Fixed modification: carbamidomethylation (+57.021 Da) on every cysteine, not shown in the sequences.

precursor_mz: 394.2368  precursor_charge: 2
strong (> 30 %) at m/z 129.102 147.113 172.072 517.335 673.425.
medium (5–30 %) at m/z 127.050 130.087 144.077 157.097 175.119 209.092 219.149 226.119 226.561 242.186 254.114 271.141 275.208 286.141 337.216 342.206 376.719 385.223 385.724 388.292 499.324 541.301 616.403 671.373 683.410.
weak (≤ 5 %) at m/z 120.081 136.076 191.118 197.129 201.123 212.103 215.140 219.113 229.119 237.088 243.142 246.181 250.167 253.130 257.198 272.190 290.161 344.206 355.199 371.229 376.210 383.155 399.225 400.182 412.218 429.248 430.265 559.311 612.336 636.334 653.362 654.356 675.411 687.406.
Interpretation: NGVEIKK, almost certain, 99%
Mods: none | Monoisotopic mass: 786.4600 Da | Precursor error: -1.1 ppm | Explained intensity: 69% | Bond coverage: 6 of 6 | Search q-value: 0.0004 | Protein: CRISPR system Cms protein Csm2 (Ferpe_1553, H9UDM7) | Measured neutral mass: 786.459 Da | Stretches of unproven order: none
Peak labels:
- y1-H2O, 129.102
- y6, 673.425
- y1, 147.113
- y4, 517.335
- b2, 172.072
- y2, 275.208
- precursor-NH3++, 385.724
- y4-H2O, 499.324
- y1-NH3, 130.087
- b3, 271.141
- y5, 616.403
- a2, 144.077
- y3, 388.292
- y6++, 337.216
- internal GVE, 286.141
- internal IK, 242.186
- internal GV, 157.097
- b3-NH3, 254.114
- internal VE, 229.119
- internal EIK, 371.229
- y2-H2O, 257.198
- internal GVEI, 399.225
- b4, 400.182
- internal VE-CO, 201.123
- a3, 243.142
- b4-NH3, 383.155
- y4-H2O++, 250.167
- b3-H2O, 253.130
Further peaks fit a co-eluting peptide: VKEPSVK, charge 2, m/z 393.74; its peaks: y2 246.181, y4 430.265, b5 541.301, y5 559.311, y6 687.406

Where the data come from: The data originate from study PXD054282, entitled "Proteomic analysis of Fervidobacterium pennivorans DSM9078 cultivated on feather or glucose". Taxonomy: Fervidobacterium pennivorans DSM 9078. Sample details: strain: DSM 9078; genome: CP003260. Digestion of the proteins employed trypsin. The instrument in this experiment was Orbitrap Exploris 480.